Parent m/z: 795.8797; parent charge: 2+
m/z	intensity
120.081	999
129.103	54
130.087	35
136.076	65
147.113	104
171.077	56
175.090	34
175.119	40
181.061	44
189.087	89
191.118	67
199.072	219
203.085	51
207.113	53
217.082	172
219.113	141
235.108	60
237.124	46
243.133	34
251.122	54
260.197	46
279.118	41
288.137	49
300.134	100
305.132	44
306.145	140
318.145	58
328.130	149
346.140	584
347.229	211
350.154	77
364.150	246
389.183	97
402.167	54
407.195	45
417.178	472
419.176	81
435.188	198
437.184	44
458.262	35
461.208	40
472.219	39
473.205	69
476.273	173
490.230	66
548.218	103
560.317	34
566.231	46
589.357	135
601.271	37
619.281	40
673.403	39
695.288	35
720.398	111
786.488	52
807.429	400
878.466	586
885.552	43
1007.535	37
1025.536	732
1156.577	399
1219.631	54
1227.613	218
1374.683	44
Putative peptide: ESFAMFASMLESLK
Chance of being right: 0.99
PTMs: none; Molecular formula: C71H111N15O22S2; Calculated mass: 1589.7470 Da; Error: -1.3 ppm; Matched intensity: 85%; Bonds covered: 12 of 13; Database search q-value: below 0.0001; Residues the ladder does not order: E1-S2
Explained peaks: 147.113 y1 | 260.197 y2 | 347.229 y3 | 476.273 y4 | 589.357 y5 | 720.398 y6 | 807.429 y7 | 878.466 y8 | 1025.536 y9 | 1156.577 y10 | 1227.613 y11 | 1374.683 y12 | 217.082 b2 | 364.150 b3 | 435.188 b4 | 566.231 b5 | 129.103 y1-H2O | 130.087 y1-NH3 | 458.262 y4-H2O | 199.072 b2-H2O | 346.140 b3-H2O | 417.178 b4-H2O | 548.218 b5-H2O | 695.288 b6-H2O | 189.087 a2 | 407.195 a4 | 175.090 int AM-CO | 191.118 int FA-CO | 203.085 int AM | 207.113 int SF-CO | 219.113 int FA | 235.108 int SF | 243.133 int LE | 251.122 int MF-CO | 279.118 int MF | 288.137 int SFA-H2O | 306.145 int SFA | 350.154 int FAM | 437.184 int SFAM | 461.208 int SMLE | 120.081 Imm-F

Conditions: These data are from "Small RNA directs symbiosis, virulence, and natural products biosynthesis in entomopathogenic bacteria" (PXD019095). The sample comes from Photorhabdus laumondii. Digestion: trypsin. Mass spectrometer used: Q Exactive.